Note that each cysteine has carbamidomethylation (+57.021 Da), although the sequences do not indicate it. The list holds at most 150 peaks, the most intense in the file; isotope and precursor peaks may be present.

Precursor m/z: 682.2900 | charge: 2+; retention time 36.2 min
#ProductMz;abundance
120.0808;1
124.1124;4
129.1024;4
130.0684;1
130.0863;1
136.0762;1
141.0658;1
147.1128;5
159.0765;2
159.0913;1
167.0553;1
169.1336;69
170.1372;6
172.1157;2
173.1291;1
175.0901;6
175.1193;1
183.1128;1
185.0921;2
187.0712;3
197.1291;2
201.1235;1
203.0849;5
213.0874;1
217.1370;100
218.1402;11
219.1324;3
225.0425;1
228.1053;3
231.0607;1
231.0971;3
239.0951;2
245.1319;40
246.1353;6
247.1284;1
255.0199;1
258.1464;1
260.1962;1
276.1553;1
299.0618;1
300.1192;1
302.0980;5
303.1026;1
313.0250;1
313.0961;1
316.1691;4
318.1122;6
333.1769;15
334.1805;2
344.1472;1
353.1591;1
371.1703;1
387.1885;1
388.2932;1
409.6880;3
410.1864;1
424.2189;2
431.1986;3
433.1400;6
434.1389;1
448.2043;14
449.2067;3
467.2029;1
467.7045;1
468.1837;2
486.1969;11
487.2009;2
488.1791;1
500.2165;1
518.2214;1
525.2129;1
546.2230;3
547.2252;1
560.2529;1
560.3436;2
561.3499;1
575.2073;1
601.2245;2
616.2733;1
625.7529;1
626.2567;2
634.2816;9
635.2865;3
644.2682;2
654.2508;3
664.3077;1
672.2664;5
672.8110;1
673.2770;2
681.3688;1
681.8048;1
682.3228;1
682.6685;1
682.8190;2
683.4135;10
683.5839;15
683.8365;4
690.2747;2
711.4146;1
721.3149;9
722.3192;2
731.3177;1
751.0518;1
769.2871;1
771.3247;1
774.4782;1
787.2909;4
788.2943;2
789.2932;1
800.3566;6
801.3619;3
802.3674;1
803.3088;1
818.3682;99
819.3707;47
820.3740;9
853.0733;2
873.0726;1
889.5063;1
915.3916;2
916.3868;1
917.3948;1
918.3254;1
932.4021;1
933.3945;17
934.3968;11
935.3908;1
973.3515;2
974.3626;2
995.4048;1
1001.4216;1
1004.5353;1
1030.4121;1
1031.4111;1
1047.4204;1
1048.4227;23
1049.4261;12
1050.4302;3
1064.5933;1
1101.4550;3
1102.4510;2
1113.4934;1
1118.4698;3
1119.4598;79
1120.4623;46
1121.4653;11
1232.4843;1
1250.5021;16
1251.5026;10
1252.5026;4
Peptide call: IMADN[Deamidated]PSWDGEK (0.90)
PTMs: deamidation on N5; Precursor mass error: -7.9 ppm; Matched intensity: 79%; Bonds covered: 11 of 11; Species: Homo sapiens; Neutral mass: 1362.565 Da; Stretches of unproven order: none
Fragment matches:
m/z 129.1024: y1-H2O+
m/z 130.0863: y1-NH3+
m/z 147.1128: y1+
m/z 159.0765: int(AD-CO)
m/z 159.0913: W immonium
m/z 175.0901: int(MA-CO)
m/z 185.0921: int(PS)
m/z 187.0712: int(AD)
m/z 203.0849: int(MA)
m/z 213.0874: int(N[Deamidated]P)
m/z 217.1370: a2+
m/z 218.1402: a2+ iso1
m/z 231.0607: int(DN[Deamidated])
m/z 245.1319: b2+
m/z 246.1353: b2+ iso1
m/z 258.1464: y2-H2O+
m/z 276.1553: y2+
m/z 300.1192: int(N[Deamidated]PS)
m/z 302.0980: int(ADN[Deamidated])
m/z 303.1026: int(ADN[Deamidated]) iso1
m/z 316.1691: b3+
m/z 318.1122: int(MAD)
m/z 333.1769: y3+
m/z 334.1805: y3+ iso1
m/z 353.1591: int(PSW-H2O)
m/z 371.1703: int(PSW)
m/z 409.6880: y7++
m/z 410.1864: y7++ iso1
m/z 431.1986: b4+
m/z 433.1400: int(MADN[Deamidated])
m/z 448.2043: y4+
m/z 449.2067: y4+ iso1
m/z 467.2029: y8++
m/z 467.7045: y8++ iso1
m/z 486.1969: int(N[Deamidated]PSW)
m/z 487.2009: int(N[Deamidated]PSW) iso1
m/z 488.1791: int(WDGE)
m/z 546.2230: b5+
m/z 547.2252: b5+ iso1
m/z 616.2733: y5-H2O+
m/z 625.7529: y11++
m/z 634.2816: y5+
m/z 635.2865: y5+ iso1
m/z 672.2664: int(PSWDGE)
m/z 721.3149: y6+
m/z 722.3192: y6+ iso1
m/z 800.3566: y7-H2O+
m/z 801.3619: y7-H2O+ iso1
m/z 802.3674: y7-H2O+ iso2
m/z 818.3682: y7+
m/z 819.3707: y7+ iso1
m/z 820.3740: y7+ iso2
m/z 915.3916: y8-H2O+
m/z 916.3868: y8-H2O+ iso1
m/z 917.3948: y8-H2O+ iso2
m/z 933.3945: y8+
m/z 934.3968: y8+ iso1
m/z 1030.4121: y9-H2O+
m/z 1031.4111: b9+
m/z 1048.4227: y9+
m/z 1049.4261: y9+ iso1
m/z 1050.4302: y9+ iso2
m/z 1101.4550: y10-H2O+
m/z 1102.4510: y10-H2O+ iso1
m/z 1119.4598: y10+
m/z 1120.4623: y10+ iso1
m/z 1121.4653: y10+ iso2
m/z 1232.4843: y11-H2O+
m/z 1250.5021: y11+
m/z 1251.5026: y11+ iso1
m/z 1252.5026: y11+ iso2

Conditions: Taxon: Homo sapiens. Digestion of the proteins employed trypsin. MS/MS fragmentation: HCD.